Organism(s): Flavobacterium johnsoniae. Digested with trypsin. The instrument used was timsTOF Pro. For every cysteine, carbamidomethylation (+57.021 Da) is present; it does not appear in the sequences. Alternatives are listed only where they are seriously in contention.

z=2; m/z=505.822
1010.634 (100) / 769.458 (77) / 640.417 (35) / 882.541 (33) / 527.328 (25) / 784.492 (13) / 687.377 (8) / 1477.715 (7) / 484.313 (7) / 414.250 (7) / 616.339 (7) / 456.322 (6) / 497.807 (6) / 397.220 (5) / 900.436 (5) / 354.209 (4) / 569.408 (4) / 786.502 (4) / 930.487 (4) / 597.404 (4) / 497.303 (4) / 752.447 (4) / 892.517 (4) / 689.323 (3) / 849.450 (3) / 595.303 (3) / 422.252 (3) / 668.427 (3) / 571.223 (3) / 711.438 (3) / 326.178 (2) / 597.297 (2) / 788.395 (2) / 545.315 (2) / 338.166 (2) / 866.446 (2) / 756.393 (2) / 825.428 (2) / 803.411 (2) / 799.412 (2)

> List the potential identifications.
1) KIEILAPAR, 0.99

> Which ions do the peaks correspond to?
1010.634 (p); 769.458 (y7); 640.417 (y6); 882.541 (y8); 527.328 (y5); 484.313 (b4); 414.250 (y4); 456.322 (a4); 397.220 (y4-NH3); 354.209 (b3-NH3); 597.404 (b5); 497.303 (p-NH3 2+); 668.427 (b6); 326.178 (y3-NH3)

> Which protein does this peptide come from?
Putative protease (SAMN05444388_101164, A0A1M5FY36), residues 4 to 12.

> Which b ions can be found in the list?
b4, b5 and b6.